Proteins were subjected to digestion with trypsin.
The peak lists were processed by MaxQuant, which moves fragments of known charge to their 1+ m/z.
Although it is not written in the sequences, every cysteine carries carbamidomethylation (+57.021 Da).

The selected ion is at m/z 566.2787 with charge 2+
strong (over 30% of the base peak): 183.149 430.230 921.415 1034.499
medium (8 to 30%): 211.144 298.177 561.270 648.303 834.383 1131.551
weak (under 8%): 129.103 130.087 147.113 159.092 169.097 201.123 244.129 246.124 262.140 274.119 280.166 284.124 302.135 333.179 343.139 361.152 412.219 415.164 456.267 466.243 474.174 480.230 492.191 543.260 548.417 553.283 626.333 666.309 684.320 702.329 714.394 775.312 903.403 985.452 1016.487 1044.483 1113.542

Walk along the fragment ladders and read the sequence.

Precursor neutral mass is 1130.543 Da (m/z 566.2787, charge state 2+).

Series: y; read from: C-terminus; start: water plus a proton (19.018):
y1 147.113: +128.095 = K
y2 262.140: +115.027 = D
y3 333.179: +71.039 = A
y4 430.230: +97.051 = P
y5 561.270: +131.040 = M
y6 648.303: +87.033 = S
y7 834.383: +186.080 = W
y8 921.415: +87.032 = S
y9 1034.499: +113.084 = L/I
Beyond the last y ion, up to the whole peptide (MH+): 97.05 = P

The b ladder begins at 1.007 (a proton) and is read from the N-terminus:
b2 211.144: +210.137 = possibly L/I + P (order not shown)
b3 298.177: +87.033 = S
b? 702.329: +404.152 = unidentified residues
b? 985.452: +283.123 = possibly P + W (order not shown)
How far from the last b ion to MH+ minus water? 128.09 = K

So the match is PLSWSMPADK, and its mass works out to 1130.543 Da. The steps do not tell L from I, so the letters chosen there are not shown by the ladders.

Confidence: almost certain
Ion assignments: 129.103 (y1-H2O+), 130.087 (y1-NH3+), 147.113 (y1+), 159.092 (imm. W), 169.097 (int(PA)), 183.149 (a2+), 201.123 (int(LS)), 211.144 (b2+), 244.129 (y2-H2O+), 246.124 (int(SW-CO)), 262.140 (y2+), 274.119 (int(SW)), 280.166 (b3-H2O+), 284.124 (int(PAD)), 298.177 (b3+), 333.179 (y3+), 343.139 (int(SWS-H2O)), 361.152 (int(SWS)), 412.219 (y4-H2O+), 415.164 (int(MPAD)), 430.230 (y4+), 466.243 (b4-H2O+), 492.191 (int(SWSM)), 543.260 (y5-H2O+), 553.283 (b5-H2O+), 561.270 (y5+), 648.303 (y6+), 684.320 (b6-H2O+), 702.329 (b6+), 834.383 (y7+), 903.403 (y8-H2O+), 921.415 (y8+), 985.452 (b9+), 1016.487 (y9-H2O+), 1034.499 (y9+), 1131.551 (p+)